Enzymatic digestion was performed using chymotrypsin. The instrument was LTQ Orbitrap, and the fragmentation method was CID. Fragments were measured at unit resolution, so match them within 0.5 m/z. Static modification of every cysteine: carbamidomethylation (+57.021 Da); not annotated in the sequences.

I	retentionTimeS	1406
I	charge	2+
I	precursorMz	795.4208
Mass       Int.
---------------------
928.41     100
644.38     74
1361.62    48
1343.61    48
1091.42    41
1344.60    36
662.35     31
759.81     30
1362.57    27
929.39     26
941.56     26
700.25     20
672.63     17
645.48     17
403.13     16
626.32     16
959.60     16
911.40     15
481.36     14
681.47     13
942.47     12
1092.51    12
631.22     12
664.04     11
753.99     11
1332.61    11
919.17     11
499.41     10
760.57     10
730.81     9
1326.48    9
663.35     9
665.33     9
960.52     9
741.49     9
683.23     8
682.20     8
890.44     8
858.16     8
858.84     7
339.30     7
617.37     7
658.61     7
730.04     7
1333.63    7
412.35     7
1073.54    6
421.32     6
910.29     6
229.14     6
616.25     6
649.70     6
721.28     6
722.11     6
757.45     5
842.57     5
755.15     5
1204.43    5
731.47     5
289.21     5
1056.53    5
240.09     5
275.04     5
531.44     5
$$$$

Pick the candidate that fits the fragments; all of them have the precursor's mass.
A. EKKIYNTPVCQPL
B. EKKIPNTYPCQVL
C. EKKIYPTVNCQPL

Result: C, EKKIYPTVNCQPL. Totals of matched b and y ions: 14 for A, 7 for B and 16 for C.

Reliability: almost certain
Marked peaks:
928.41 → y(8)
644.38 → b(5)-H2O
1361.62 → b(11)
1343.61 → b(11)-H2O
1091.42 → y(9)
1344.60 → b(11)-H2O M+1
662.35 → b(5)
1362.57 → b(11) M+1
929.39 → y(8) M+1
941.56 → b(8)-H2O
645.48 → b(5)-H2O M+1
959.60 → b(8)
911.40 → y(8)-NH3
481.36 → b(4)-H2O
681.47 → b(11)^2
1092.51 → y(9) M+1
631.22 → y(5)
1332.61 → y(11)
499.41 → b(4)
730.81 → y(12)^2
663.35 → b(5) M+1
960.52 → b(8) M+1
339.30 → y(3)-H2O
617.37 → b(10)^2
229.14 → y(2)
842.57 → b(7)-H2O
1204.43 → y(10)
1056.53 → b(9)-NH3
240.09 → b(2)-H2O